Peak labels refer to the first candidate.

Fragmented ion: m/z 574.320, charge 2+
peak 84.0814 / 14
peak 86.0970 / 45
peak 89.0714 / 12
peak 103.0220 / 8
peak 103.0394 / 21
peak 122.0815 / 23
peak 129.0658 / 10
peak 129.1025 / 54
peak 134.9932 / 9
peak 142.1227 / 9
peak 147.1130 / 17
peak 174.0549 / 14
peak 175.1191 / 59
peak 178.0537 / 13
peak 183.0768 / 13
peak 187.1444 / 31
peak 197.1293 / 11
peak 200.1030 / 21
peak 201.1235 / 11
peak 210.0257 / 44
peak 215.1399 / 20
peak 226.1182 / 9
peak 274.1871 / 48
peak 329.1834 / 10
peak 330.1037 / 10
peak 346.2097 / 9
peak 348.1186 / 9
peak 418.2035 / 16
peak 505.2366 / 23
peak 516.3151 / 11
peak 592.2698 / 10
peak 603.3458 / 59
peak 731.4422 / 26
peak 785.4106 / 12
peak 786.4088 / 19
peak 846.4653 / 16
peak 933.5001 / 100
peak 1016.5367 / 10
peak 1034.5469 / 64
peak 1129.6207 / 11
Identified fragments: 84.0814 -> Imm-K-NH3; 86.0970 -> Imm-L/I; 175.1191 -> y1; 187.1444 -> a2; 197.1293 -> b2-H2O; 201.1235 -> SL internal; 215.1399 -> b2; 274.1871 -> y2; 516.3151 -> y4; 603.3458 -> y5; 731.4422 -> y6; 846.4653 -> y7; 933.5001 -> y8; 1016.5367 -> y9-H2O; 1034.5469 -> y9
Sequence: LTSDKSLEVR (confident)
PTMs: none
Chemical formula: C48H86N14O18
Calculated monoisotopic mass: 1146.6245 Da
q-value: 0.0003
Source protein: Importin subunit beta-4 (KAP123, P40069)
Protein's organism: Saccharomyces cerevisiae
Neutral mass: 1146.625 Da

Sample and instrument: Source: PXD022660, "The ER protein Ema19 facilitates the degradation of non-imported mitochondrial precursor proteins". The study's record names Chlamydomonas reinhardtii and Saccharomyces cerevisiae. Sample details: material: cell lysate; medium: full medium with 2% glucose; extract: GFP-Trap co-immunoprecipitation, on-bead tryptic digest. The proteins were cleaved with trypsin. Instrument: Q Exactive HF. Note that fragments of known charge are reported as if singly charged.